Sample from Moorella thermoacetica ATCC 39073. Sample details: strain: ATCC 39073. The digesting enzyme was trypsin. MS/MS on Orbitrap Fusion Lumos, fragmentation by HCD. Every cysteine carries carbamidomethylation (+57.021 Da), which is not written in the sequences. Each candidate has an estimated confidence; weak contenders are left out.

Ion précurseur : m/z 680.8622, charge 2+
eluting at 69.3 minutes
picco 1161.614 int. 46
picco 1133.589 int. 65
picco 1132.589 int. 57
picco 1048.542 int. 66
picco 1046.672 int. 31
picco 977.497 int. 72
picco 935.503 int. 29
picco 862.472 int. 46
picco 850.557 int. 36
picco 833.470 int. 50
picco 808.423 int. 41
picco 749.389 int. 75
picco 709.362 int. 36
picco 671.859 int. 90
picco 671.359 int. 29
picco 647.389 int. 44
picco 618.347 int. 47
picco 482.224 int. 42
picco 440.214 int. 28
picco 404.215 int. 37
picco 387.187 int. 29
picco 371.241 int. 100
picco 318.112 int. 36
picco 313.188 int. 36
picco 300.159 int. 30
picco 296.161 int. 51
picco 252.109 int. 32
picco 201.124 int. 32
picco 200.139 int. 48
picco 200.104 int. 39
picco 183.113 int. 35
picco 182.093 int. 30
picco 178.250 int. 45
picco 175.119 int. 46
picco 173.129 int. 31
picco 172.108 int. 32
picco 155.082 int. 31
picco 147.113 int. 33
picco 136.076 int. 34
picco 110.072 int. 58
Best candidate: QALADIMTIQEK
Estimated probability: 99%
Modified residues: none | Precursor mass error: +2.2 ppm | Backbone bonds with an ion: 8 of 11 | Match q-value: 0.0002 | Residues whose order the peaks leave open: Q1-A2, T8-I9, Q10-E11
Ion assignments: 147.113 (y1), 172.108 (a2), 182.093 (b2-H2O), 200.104 (b2), 296.161 (b3-NH3), 313.188 (b3), 387.187 (y3-NH3), 404.215 (y3), 482.224 (b5-NH3), 618.347 (y5), 671.859 (parent-H2O++), 749.389 (y6), 862.472 (y7), 977.497 (y8), 1048.542 (y9), 1161.614 (y10)